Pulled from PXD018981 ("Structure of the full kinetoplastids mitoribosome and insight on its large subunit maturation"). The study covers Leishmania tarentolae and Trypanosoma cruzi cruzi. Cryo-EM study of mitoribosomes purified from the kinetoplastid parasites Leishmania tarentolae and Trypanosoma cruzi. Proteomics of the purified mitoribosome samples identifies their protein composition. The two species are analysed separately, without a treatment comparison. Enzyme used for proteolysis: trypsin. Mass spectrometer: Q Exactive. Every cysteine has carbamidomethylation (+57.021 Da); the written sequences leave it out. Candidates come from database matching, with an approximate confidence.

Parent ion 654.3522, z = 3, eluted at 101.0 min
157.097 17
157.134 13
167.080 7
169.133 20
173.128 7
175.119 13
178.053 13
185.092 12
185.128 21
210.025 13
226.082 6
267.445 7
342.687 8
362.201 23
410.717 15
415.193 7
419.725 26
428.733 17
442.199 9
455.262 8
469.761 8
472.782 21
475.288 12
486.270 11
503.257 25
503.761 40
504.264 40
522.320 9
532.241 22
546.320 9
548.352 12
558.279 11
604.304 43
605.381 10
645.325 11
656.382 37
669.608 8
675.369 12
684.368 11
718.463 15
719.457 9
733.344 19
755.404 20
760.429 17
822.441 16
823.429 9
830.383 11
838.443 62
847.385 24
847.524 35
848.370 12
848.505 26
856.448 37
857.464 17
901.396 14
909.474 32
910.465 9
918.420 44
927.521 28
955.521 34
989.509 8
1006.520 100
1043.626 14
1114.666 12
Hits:
- IALLHGLEPVANETAQER | confident, 99%
Formula: C85H141N25O28; Precursor error: -1.5 ppm; Explained intensity: 26%; Backbone bonds with an ion: 11 of 17; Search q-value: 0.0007; Precursor neutral mass: 1960.035 Da; Order taken from the database: I1-A2, L3-H5, E8-P9, A15-E17
Fragment ions: a2 157.134; y1 175.119; b2 185.128; y3-NH3 415.193; b9++ 472.782; y4 503.257; b10++ 522.320; b5 548.352; y5 604.304; b6 605.381; b7 718.463; y6 733.344; y15-H2O++ 823.429; y7 847.385; y8-NH3 901.396; y8 918.420; b10 1043.626; b11 1114.666
Probably co-isolated: TLRDPTATVPSFEAISQK (3+, m/z 654.35): y3 362.201; y4 475.288; b4 486.270; y6 675.369; b6 684.368; b7 755.404; y7 822.441; b8 856.448; y8 909.474; b9 955.521; y9 1006.520